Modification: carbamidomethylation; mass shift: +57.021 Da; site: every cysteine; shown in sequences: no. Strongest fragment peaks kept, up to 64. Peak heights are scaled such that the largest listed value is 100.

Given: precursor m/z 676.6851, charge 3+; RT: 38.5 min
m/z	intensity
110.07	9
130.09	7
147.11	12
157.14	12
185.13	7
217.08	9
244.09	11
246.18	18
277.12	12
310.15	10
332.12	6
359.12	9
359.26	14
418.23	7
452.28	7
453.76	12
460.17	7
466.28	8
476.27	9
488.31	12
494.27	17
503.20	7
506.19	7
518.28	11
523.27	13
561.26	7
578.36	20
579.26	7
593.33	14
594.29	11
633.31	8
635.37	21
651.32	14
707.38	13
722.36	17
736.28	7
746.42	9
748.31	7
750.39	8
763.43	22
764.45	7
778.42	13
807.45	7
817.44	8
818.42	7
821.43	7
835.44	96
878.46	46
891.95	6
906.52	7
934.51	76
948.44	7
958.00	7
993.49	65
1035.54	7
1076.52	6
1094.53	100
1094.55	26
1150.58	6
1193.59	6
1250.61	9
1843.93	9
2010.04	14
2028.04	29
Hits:
#1 LAATHVNAGVTDDQFEIVK (0.99)
Mods: none | Molecular formula: C89H142N24O30 | Intensity explained: 76% | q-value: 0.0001 | Precursor neutral mass: 2027.033 Da
Ion assignments: 1094.53 -> y9, 835.44 -> b9, 934.51 -> b10, 993.49 -> y8, 878.46 -> y7, 2028.04 -> precursor, 763.43 -> y6, 635.37 -> y5, 246.18 -> y2, 494.27 -> b5, 359.26 -> y3, 707.38 -> b7, 778.42 -> b8, 147.11 -> y1, 488.31 -> y4, 157.14 -> a2, 277.12 -> internal FE, 518.28 -> b11(2+), 244.09 -> internal DQ, 359.12 -> internal DDQ, 1250.61 -> y11, 110.07 -> imm(H), 476.27 -> b5-18, 1843.93 -> y17, 746.42 -> y6-17, 217.08 -> internal TD, 633.31 -> b13(2+), 466.28 -> a5, 817.44 -> b9-18, 1035.54 -> b11, 185.13 -> b2, 906.52 -> a10, 818.42 -> b9-17, 506.19 -> internal DDQF, 130.09 -> y1-17, 418.23 -> b9(2+), 958.00 -> y18(2+), 1076.52 -> y9-18, 891.95 -> b17(2+), 1150.58 -> b12, 1193.59 -> y10

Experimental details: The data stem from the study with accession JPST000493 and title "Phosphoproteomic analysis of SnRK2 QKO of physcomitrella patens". Sample details: organism: Physcomitrella patens. Proteins were subjected to digestion with trypsin. The spectra were recorded on TripleTOF 5600.